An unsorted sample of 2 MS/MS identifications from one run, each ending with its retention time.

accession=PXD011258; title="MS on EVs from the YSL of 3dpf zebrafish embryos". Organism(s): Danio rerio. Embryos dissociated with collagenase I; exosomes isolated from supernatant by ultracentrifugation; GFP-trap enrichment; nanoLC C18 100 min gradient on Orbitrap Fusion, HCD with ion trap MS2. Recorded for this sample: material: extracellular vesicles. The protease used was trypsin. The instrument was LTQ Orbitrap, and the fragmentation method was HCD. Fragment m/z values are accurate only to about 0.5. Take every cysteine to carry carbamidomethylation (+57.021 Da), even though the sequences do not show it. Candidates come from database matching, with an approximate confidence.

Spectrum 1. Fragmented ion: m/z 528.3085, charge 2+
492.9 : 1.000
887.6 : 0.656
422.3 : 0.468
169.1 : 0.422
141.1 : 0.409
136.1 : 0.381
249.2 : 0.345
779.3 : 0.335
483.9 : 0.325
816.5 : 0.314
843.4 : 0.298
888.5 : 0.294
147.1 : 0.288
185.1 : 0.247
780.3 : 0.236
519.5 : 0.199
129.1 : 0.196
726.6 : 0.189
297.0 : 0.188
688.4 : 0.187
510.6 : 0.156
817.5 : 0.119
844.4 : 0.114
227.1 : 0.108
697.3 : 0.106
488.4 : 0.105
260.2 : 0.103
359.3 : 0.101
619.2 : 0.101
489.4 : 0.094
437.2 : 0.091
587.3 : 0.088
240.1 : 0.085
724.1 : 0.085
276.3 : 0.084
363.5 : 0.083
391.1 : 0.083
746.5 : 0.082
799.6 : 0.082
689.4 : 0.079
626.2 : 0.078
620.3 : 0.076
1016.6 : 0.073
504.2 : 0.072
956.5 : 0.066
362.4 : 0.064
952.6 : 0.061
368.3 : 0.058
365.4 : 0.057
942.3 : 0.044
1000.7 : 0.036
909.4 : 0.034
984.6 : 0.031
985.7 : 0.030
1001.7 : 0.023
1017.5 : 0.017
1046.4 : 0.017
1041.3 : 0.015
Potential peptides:
1. APAQTVEVLK [99%]
Peak labels:
| m/z | ion |
|---|---|
| 129.1 | y(1)-H2O |
| 141.1 | a(2) |
| 147.1 | y(1) |
| 169.1 | b(2) |
| 240.1 | b(3) |
| 260.2 | y(2) |
| 359.3 | y(3) |
| 368.3 | b(4) |
| 483.9 | y(9)-H2O 2+ |
| 488.4 | y(4) |
| 492.9 | y(9) 2+ |
| 519.5 | precursor-H2O 2+ |
| 587.3 | y(5) |
| 688.4 | y(6) |
| 689.4 | y(6) iso1 |
| 697.3 | b(7) |
| 779.3 | b(8)-NH3 |
| 816.5 | y(7) |
| 817.5 | y(7) iso1 |
| 887.6 | y(8) |
| 888.5 | y(8) iso1 |
| 909.4 | b(9) |
| 984.6 | y(9) |
tR = 45.1 min

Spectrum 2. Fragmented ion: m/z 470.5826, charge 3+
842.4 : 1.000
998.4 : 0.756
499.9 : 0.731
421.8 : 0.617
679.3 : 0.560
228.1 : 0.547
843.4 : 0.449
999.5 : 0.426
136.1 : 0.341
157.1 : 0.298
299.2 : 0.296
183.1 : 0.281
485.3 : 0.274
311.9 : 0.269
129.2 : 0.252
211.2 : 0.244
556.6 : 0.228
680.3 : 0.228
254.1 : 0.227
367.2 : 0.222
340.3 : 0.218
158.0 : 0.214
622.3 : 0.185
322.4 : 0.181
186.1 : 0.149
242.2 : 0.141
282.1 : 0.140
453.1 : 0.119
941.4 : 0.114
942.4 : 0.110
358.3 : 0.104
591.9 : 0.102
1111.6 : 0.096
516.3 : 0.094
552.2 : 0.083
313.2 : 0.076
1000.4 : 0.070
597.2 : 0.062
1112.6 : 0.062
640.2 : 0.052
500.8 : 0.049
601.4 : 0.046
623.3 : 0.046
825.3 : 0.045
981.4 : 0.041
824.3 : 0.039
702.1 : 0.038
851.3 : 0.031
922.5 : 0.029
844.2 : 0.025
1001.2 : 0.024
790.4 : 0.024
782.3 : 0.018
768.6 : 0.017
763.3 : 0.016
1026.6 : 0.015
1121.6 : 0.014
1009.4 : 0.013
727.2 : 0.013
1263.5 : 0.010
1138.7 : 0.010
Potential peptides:
1. LNALGVYGHYFR [99%]
Peak labels:
| m/z | ion |
|---|---|
| 136.1 | Imm-Y |
| 157.1 | y(1)-H2O |
| 228.1 | b(2) |
| 282.1 | b(3)-NH3 |
| 299.2 | b(3) |
| 311.9 | y(4) 2+ |
| 340.3 | y(5) 2+ |
| 421.8 | y(6) 2+ |
| 485.3 | y(3) |
| 499.9 | y(8) 2+ |
| 556.6 | y(9) 2+ |
| 591.9 | y(10) 2+ |
| 622.3 | y(4) |
| 623.3 | y(4) iso1 |
| 679.3 | y(5) |
| 680.3 | y(5) iso1 |
| 825.3 | y(6)-NH3 |
| 842.4 | y(6) |
| 843.4 | y(6) iso1 |
| 941.4 | y(7) |
| 981.4 | y(8)-NH3 |
| 998.4 | y(8) |
| 999.5 | y(8) iso1 |
| 1111.6 | y(9) |
| 1112.6 | y(9) iso1 |
tR = 81.1 min